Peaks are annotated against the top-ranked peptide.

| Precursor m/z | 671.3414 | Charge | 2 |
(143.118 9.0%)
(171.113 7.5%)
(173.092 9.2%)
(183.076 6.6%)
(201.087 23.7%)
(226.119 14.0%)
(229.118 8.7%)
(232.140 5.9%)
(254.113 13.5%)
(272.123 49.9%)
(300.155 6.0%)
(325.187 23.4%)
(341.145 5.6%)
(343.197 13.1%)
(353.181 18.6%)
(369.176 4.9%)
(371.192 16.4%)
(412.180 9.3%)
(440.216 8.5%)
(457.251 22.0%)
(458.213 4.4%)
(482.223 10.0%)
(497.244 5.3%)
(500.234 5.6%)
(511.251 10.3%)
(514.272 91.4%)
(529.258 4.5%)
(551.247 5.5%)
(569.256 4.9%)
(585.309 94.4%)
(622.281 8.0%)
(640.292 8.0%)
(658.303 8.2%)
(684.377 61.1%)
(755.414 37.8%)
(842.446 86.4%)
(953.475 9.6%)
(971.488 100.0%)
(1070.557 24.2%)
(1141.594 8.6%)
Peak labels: 143.118 AV-CO internal, 171.113 AV internal, 173.092 a2, 183.076 b2-H2O, 201.087 b2, 226.119 PQ internal, 229.118 VE internal, 232.140 y2, 254.113 b3-H2O, 272.123 b3, 300.155 AVE internal, 325.187 VAGP internal, 343.197 a4, 353.181 b4-H2O, 371.192 b4, 457.251 y4, 482.223 b5-H2O, 497.244 y5-NH3, 500.234 b5, 514.272 y5, 569.256 b6-H2O, 585.309 y6, 640.292 b7-H2O, 658.303 b7, 684.377 y7, 755.414 y8, 842.446 y9, 953.475 y10-H2O, 971.488 y10, 1070.557 y11, 1141.594 y12
Hits: {"EAAVESAVAGPQGR": "99%"}
Modifications: none | Precursor mass error: -0.1 ppm | Matched intensity: 93% | Backbone bonds with an ion: 10 of 13 | From protein: Sedoheptulokinase (SHPK, Q9UHJ6) | Order not shown by the fragments: E1-A2, P11-Q12, G13-R14

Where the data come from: The biological material was derived from Homo sapiens. Fragmentation by HCD.